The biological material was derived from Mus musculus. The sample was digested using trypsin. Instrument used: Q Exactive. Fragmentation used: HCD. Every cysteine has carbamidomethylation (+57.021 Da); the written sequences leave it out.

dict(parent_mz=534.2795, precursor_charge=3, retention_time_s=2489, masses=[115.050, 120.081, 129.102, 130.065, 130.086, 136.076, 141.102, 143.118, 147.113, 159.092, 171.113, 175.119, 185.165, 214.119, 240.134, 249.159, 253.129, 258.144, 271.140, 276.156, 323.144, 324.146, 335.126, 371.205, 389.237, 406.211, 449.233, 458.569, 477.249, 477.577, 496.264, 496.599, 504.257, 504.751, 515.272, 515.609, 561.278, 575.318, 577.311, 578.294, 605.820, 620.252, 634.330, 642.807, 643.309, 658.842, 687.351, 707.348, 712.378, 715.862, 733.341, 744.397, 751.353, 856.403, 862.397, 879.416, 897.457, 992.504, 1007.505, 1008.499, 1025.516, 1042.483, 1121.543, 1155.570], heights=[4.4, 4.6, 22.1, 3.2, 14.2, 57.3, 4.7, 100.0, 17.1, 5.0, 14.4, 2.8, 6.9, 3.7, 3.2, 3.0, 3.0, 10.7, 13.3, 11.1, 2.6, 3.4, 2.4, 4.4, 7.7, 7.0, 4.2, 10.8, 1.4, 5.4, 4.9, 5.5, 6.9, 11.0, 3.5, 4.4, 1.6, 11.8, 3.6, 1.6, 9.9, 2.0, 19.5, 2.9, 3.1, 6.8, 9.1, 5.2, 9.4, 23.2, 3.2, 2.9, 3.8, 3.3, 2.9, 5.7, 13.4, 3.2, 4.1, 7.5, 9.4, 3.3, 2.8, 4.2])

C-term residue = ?
That is lysine (K).

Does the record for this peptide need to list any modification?
Yes, it has a diglycine remnant of ubiquitin on K4.

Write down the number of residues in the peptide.
Residue count: 12.

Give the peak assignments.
[(147.113, "y1 +K"), (276.156, "y2 +E"), (389.237, "y3 +L"), (575.318, "y4 +W"), (712.378, "y5 +H"), (897.457, "y7 +GQ"), (449.233, "y7(2+)"), (1025.516, "y8 +Q"), (634.330, "y9(2+) +K(+114.04)"), (715.862, "y10(2+) +Y"), (477.577, "y10(3+)"), (515.272, "y11(3+) +L"), (171.113, "b2 +GL"), (129.102, "y1-H2O"), (130.086, "y1-NH3"), (258.144, "y2-H2O"), (1007.505, "y8-H2O"), (504.257, "y8-H2O(2+)"), (707.348, "y10-NH3(2+)"), (687.351, "b5-NH3"), (1008.499, "b8-H2O"), (504.751, "b8-H2O(2+)"), (143.118, "a2"), (323.144, "int. GQH"), (324.146, "int. HW"), (371.205, "int. K(+114.04)Q"), (406.211, "int. YK(+114.04)"), (136.076, "imm Y"), (159.092, "imm W"), (515.609, "y11(3+) isotope")]

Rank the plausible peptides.
GLYK(+114.04)QGQHWLEK
How sure: secure
Lower-ranked matches: nothing close